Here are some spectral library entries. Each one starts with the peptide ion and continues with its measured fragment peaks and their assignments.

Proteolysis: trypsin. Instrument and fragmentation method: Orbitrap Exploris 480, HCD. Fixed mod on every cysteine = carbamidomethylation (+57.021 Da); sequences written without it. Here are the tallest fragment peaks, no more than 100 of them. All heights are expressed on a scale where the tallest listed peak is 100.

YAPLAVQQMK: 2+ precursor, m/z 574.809
	(101.071 5) (imm Q)
	(102.055 4)
	(104.053 10) (imm M)
	(110.071 19)
	(120.081 22)
	(129.102 35) (y1-H2O+)
	(130.086 9) (y1-NH3+)
	(131.118 5)
	(132.077 5)
	(136.076 53) (imm Y)
	(141.102 5) (AP-CO internal)
	(143.118 5) (AV-CO internal)
	(144.081 7)
	(147.113 23) (y1+)
	(157.134 5)
	(159.076 4)
	(169.097 5) (AP internal)
	(171.113 5) (AV internal)
	(175.119 16)
	(183.149 61) (PL-CO internal)
	(185.091 4)
	(186.122 4)
	(199.180 3)
	(201.124 4)
	(207.112 45) (a2+)
	(211.144 32) (PL internal)
	(212.103 3)
	(214.118 6)
	(215.139 4)
	(217.134 6)
	(228.135 4) (VQ internal)
	(233.095 6)
	(234.145 14)
	(235.114 20)
	(242.150 32)
	(243.108 4)
	(245.128 5)
	(257.124 3) (QQ internal)
	(260.197 5)
	(261.090 6)
	(278.154 5) (y2+)
	(282.181 16) (APL internal)
	(298.138 4)
	(300.154 3)
	(306.158 4)
	(310.176 5)
	(315.167 4)
	(316.150 5)
	(322.187 15)
	(333.214 24)
	(341.219 9)
	(364.176 15)
	(381.251 5) (PLAV internal)
	(383.732 7)
	(406.211 6) (y3+)
	(428.254 4)
	(457.759 99) (y8++)
	(516.261 5) (y4-H2O+)
	(517.301 18)
	(517.795 8)
	(534.269 13) (y4+)
	(556.343 4)
	(557.310 6)
	(558.297 5)
	(565.317 28)
	(565.815 31)
	(566.309 13)
	(576.780 4)
	(633.338 27) (y5+)
	(634.286 4)
	(637.370 6) (PLAVQQ internal)
	(667.383 8)
	(683.339 5)
	(693.333 11)
	(694.328 4)
	(704.375 100) (y6+)
	(719.346 4)
	(720.371 5)
	(732.873 5)
	(760.327 6)
	(762.364 4)
	(766.457 26)
	(768.417 5)
	(780.467 6)
	(799.430 3)
	(806.419 9)
	(817.459 45) (y7+)
	(827.425 13)
	(832.433 7)
	(833.448 5)
	(903.392 4)
	(908.561 7)
	(913.523 10)
	(914.513 57) (y8+)
	(919.502 5)
	(974.497 3)
	(985.565 4)
	(989.501 4)
	(1010.581 8)
	(1152.562 4)
Conf.: near certain